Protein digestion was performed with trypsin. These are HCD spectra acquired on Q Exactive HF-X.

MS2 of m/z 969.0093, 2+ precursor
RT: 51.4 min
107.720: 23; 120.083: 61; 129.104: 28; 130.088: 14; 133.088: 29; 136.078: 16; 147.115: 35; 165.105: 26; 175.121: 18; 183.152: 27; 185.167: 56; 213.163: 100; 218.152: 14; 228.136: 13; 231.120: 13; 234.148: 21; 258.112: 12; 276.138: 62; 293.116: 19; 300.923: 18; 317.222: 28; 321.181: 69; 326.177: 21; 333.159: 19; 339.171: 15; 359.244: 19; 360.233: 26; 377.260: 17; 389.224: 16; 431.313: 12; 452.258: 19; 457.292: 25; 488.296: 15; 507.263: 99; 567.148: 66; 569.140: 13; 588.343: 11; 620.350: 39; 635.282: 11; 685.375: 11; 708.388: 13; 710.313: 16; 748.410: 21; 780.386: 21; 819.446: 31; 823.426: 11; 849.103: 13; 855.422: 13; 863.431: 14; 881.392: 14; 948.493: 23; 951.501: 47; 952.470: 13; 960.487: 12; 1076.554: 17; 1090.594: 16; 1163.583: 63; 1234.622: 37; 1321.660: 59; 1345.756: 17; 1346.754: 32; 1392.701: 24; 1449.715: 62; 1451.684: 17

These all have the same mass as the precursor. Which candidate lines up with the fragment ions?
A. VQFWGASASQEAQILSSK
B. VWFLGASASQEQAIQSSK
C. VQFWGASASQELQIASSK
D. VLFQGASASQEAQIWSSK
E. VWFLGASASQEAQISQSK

Final answer: D, VLFQGASASQEAQIWSSK. The b and y ions that match come to 6 for A, 3 for B, 6 for C, 17 for D and 2 for E.

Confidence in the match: high, 99%
Peaks accounted for: imm(F) (120.083); y(1)-H2O (129.104); y(1)-NH3 (130.088); y(1) (147.115); a(2) (185.167); b(2) (213.163); y(2) (234.148); internal QE (258.112); internal FQ (276.138); y(3) (321.181); internal FQG (333.159); b(3) (360.233); internal LFQ (389.224); b(4) (488.296); y(4) (507.263); y(5) (620.350); b(7)-H2O (685.375); y(6) (748.410); y(15)-H2O++ (780.386); y(7) (819.446); y(8) (948.493); prec-NH3++ (960.487); y(9) (1076.554); y(10) (1163.583); y(11) (1234.622); y(12) (1321.660); y(13) (1392.701); y(14) (1449.715)